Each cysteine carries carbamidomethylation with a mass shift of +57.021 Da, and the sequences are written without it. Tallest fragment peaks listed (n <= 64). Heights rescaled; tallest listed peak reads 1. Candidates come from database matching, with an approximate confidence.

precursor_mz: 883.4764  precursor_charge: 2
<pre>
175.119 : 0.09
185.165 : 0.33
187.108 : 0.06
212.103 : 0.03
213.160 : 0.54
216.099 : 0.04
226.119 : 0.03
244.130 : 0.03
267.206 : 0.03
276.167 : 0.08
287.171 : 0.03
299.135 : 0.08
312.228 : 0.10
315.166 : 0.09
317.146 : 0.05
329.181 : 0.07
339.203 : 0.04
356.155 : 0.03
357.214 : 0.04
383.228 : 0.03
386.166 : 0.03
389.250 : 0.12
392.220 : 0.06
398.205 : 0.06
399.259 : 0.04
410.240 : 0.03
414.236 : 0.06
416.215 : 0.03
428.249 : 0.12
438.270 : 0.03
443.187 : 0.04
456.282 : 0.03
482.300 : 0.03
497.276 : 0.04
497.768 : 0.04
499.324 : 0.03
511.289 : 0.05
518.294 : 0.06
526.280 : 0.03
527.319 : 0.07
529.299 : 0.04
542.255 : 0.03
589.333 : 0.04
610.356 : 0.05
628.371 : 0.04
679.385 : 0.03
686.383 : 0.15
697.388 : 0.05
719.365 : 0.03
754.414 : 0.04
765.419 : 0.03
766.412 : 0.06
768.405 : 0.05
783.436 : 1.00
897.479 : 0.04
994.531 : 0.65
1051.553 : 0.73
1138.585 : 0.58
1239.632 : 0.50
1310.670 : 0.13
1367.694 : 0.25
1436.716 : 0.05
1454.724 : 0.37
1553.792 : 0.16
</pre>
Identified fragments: y1 +R at 175.12; y2 +T at 276.17; y3 +L at 389.25; y4 +E at 518.29; y5 +A at 589.33; y6 +P at 686.38; y7 +P at 783.44; y8 +N at 897.48; y9 +P at 994.53; y9++ at 497.77; y10 +G at 1051.55; y10++ at 526.28; y11 +S at 1138.59; y12 +T at 1239.63; y13 +A at 1310.67; y14 +G at 1367.69; y15 +S at 1454.72; y16 +V at 1553.79; b2 +IV at 213.16; b3 +V at 312.23; b4 +S at 399.26; b5 +G at 456.28; b6 +A at 527.32; b7 +T at 628.37; y7-H2O at 765.42; y7-NH3 at 766.41; y15-H2O at 1436.72; b5-H2O at 438.27; b7-H2O at 610.36; b8-H2O at 697.39; b9-H2O at 754.41; a2 at 185.17; a6 at 499.32; int(VS) at 187.11; int(PN) at 212.10; int(SGA) at 216.10; int(VSG-H2O) at 226.12; int(VSG) at 244.13; int(VSGA) at 315.17; int(SGAT) at 317.15; int(SGPN) at 356.16
Candidate: IVVSGATSGPNPPAELTR (99%)
PTMs: none; Formula: C76H128N22O26; Theoretical neutral mass: 1764.9370 Da; Error: +0.7 ppm; Matched intensity: 87%; Protein match: Zinc-containing alcohol dehydrogenase (FRAAL5983, Q0RD65); Neutral mass: 1764.938 Da

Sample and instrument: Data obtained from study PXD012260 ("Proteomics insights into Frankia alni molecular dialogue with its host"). Taxon: Frankia alni ACN14a. Sample conditions: strain: ACN14a. Protein digestion was performed with trypsin. Run on Q Exactive.